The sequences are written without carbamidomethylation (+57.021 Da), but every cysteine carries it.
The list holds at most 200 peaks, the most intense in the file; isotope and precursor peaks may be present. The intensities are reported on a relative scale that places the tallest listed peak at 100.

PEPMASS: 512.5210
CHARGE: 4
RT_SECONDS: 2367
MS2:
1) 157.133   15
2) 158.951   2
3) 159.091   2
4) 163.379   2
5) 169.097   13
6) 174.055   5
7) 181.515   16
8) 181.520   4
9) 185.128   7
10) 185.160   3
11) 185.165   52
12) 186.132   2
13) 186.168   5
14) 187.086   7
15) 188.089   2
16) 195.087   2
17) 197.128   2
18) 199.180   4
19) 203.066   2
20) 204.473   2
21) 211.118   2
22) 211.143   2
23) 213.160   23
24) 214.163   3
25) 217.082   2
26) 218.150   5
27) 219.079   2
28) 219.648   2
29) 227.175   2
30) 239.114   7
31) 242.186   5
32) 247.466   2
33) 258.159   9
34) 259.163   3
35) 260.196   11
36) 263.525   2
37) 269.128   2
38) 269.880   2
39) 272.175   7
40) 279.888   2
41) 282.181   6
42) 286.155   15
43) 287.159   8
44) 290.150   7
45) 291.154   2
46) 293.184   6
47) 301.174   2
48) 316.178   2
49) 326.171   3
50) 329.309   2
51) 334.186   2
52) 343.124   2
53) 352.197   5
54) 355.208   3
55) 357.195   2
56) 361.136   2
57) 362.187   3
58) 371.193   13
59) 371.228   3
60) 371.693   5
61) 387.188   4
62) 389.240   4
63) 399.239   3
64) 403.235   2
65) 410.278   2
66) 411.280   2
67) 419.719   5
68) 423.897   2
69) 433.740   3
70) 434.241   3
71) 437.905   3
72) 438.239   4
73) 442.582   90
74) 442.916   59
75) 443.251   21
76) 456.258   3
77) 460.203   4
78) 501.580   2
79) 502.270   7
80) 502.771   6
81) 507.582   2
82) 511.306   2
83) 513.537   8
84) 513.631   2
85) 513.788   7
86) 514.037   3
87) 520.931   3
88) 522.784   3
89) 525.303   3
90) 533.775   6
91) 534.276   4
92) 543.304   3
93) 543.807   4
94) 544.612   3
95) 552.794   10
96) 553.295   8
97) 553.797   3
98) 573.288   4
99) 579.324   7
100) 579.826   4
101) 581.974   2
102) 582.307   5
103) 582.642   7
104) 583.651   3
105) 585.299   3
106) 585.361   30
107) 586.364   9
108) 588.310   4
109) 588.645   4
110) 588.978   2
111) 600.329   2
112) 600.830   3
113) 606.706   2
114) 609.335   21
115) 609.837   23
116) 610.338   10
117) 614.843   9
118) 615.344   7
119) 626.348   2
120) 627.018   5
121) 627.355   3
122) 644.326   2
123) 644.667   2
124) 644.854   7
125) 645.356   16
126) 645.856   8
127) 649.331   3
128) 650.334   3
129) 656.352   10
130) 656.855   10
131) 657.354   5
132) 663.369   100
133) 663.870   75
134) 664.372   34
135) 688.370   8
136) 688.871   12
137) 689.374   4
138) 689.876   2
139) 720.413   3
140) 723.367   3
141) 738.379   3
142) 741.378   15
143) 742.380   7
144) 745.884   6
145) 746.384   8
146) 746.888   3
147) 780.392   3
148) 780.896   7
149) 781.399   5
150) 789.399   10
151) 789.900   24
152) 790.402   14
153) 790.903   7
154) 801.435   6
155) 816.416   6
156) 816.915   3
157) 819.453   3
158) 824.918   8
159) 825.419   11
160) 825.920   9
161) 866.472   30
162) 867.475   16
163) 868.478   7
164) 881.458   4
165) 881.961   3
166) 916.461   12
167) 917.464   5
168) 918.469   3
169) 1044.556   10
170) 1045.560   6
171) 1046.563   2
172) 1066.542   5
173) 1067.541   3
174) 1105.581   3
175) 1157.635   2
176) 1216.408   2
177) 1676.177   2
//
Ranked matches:
1. VWLASDSALTHPLAETHAK - 99%
PTMs: none
Formula: C92H143N25O28
Theoretical neutral mass: 2046.0534 Da
Error: +0.7 ppm
Intensity explained: 23%
Bond coverage: 14 of 18
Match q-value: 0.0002
Source protein: Electron transfer flavoprotein subunit alpha (CHLRE_16g687950v5, A0A2K3CUK9)
Position in protein: 87-105
Species: Chlamydomonas reinhardtii
Measured neutral mass: 2046.055 Da
Residues the ladder does not order: V1-W2, P12-A14, A18-K19
Fragment ions: 159.091 imm(W), 218.150 y_2, 258.159 a_2, 259.163 a_2 13C, 282.181 int(PLA), 286.155 b_2, 334.186 int(LTH-H2O), 352.197 int(LTH), 355.208 y_3, 361.136 int(ASDS), 387.188 int(LASD), 399.239 b_3, 433.740 y_8^2+, 434.241 y_8^2+ 13C, 456.258 y_4, 502.270 y_9^2+, 502.771 y_9^2+ 13C, 552.794 y_10^2+, 553.295 y_10^2+ 13C, 553.797 y_10^2+ 13C2, 585.299 y_5, 600.329 y_11-H2O^2+, 600.830 y_11-H2O^2+ 13C, 609.335 y_11^2+, 609.837 y_11^2+ 13C, 610.338 y_11^2+ 13C2, 644.854 y_12^2+, 649.331 int(PLAETH), 688.370 y_13^2+, 688.871 y_13^2+ 13C, 689.374 y_13^2+ 13C2, 689.876 y_13^2+ 13C3, 745.884 y_14^2+, 746.384 y_14^2+ 13C, 746.888 y_14^2+ 13C2, 780.392 y_15-H2O^2+, 789.399 y_15^2+, 824.918 y_16^2+, 825.419 y_16^2+ 13C, 825.920 y_16^2+ 13C2, 866.472 y_8, 867.475 y_8 13C, 868.478 y_8 13C2, 881.458 y_17^2+, 881.961 y_17^2+ 13C

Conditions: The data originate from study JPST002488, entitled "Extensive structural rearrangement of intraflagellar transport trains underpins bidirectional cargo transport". The sample was obtained from Chlamydomonas reinhardtii. The sample: strain: CC-4422 (dhc1b-3, mt+); genotype: dhc1b-3 temperature-sensitive dynein-2 heavy chain mutant; material: cilia; treatment: 34 °C for 10 hours, in situ DSSO cross-linking; medium: Tris-acetate-phosphate (TAP); extract: DSSO cross-linked peptides, size exclusion chromatography fraction; fraction: SEC C4. Digestion protease: trypsin. Instrument for these spectra: Orbitrap Eclipse.